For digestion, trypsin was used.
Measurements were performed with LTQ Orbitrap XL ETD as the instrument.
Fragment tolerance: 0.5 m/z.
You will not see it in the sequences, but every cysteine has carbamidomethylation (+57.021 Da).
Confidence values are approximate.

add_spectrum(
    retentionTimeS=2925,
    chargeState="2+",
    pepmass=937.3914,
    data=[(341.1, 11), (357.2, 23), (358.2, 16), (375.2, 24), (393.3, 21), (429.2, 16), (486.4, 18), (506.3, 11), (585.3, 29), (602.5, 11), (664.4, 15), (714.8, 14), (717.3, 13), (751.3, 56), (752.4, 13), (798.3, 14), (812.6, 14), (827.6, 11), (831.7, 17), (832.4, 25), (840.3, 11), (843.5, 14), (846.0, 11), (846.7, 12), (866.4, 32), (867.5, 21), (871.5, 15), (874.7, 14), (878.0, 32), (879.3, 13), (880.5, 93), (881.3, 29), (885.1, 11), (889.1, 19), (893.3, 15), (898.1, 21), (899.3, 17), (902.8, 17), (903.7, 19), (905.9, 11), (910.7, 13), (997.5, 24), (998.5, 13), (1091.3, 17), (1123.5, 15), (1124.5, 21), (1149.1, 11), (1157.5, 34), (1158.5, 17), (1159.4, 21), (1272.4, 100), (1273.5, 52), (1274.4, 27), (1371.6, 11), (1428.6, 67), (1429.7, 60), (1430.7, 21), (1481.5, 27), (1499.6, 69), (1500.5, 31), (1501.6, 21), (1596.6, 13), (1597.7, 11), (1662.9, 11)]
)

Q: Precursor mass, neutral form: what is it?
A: That works out to 1872.768 Da: (m/z − 1.00728) × 2.

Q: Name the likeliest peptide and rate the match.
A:
  NPYAGVDCMDSGTIDMK [very high, 99%]

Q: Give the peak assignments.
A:
y3 393.3
y4 506.3
y6 664.4
y7 751.3
y8 866.4
y9 997.5
y10 1157.5
y11 1272.4
y12 1371.6
y13 1428.6
y13++ 714.8
y14 1499.6
y15 1662.9
y16++ 880.5
b3 375.2
b6 602.5
b7 717.3
b10 1123.5
b14 1481.5
b15 1596.6
b3-H2O 357.2
b4-NH3 429.2
b5-NH3 486.4
b6-NH3 585.3
y7 13C 752.4
y8 13C 867.5
y9 13C 998.5
y10 13C 1158.5
y11 13C 1273.5
y13 13C 1429.7
y14 13C 1500.5
b15 13C 1597.7

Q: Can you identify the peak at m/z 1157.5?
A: The peak at m/z 1157.5 is y10: the last 10 residues (CMDSGTIDMK), charge 1+.